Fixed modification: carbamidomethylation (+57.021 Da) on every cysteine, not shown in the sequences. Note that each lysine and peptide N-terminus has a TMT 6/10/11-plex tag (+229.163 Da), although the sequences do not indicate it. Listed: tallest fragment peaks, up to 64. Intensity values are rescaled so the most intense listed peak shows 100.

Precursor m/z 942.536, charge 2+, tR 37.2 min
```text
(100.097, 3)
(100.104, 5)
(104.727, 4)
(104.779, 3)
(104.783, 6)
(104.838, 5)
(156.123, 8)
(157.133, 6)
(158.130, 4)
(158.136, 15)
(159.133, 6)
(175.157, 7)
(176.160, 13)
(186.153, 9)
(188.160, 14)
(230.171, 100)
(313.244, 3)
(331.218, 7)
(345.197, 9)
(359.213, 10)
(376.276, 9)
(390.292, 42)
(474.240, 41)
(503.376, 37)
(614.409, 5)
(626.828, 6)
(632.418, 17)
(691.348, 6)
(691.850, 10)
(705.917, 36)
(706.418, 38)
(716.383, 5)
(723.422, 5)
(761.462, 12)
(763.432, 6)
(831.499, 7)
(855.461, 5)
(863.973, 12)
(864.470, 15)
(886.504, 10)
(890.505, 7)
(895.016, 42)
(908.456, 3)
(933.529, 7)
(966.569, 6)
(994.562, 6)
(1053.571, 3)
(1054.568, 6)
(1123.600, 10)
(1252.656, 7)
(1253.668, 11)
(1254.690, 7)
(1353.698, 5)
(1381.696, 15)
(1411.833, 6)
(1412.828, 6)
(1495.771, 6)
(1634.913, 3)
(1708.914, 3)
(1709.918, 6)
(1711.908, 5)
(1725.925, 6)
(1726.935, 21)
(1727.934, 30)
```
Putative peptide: none found
Observed mass: 1883.057 Da

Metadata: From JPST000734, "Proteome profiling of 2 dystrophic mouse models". The sample was obtained from Mus musculus. The sample: strain: C57BL/6 background; material: tibialis anterior muscle; health: mixed: healthy and Duchenne muscular dystrophy models; time: 16 weeks of age; multiplexed genotypes: wild type, mdx, mdx52 (3 mice each); fraction: IEF fraction 57. Protein cleavage by trypsin. Which instrument and fragmentation? Q Exactive and HCD.